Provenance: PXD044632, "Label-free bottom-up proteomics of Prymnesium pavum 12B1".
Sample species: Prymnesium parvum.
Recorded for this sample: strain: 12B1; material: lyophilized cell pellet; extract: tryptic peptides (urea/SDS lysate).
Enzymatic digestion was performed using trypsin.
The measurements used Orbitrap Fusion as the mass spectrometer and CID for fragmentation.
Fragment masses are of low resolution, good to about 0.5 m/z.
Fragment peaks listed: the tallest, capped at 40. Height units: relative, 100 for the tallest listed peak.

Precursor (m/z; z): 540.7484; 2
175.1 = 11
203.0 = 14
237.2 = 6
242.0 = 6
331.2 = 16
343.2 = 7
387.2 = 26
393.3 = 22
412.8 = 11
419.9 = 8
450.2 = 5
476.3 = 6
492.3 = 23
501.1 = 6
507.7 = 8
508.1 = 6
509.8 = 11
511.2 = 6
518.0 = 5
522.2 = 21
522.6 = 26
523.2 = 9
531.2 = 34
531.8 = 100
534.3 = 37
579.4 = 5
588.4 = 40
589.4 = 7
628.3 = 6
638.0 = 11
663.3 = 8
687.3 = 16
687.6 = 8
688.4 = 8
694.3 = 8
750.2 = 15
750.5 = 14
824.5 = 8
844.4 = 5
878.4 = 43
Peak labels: 387.2 (y3 +PDR) | 534.3 (y4 +F) | 663.3 (y5 +E) | 750.2 (y6 +S) | 878.4 (y8 +GA) | 203.0 (b2 +TT) | 331.2 (b4 +GA) | 694.3 (b7 +SEF) | 242.0 (b3-H2O) | 175.1 (y1 or a2) | 531.8 (precursor-H2O++)
Sequence: TTGASEFPDR
Posterior probability: 99%
Modifications: none
Theoretical neutral mass: 1079.4884 Da
Matched intensity: 45%
Precursor neutral mass: 1079.482 Da
Stretches of unproven order: G3-A4, P8-R10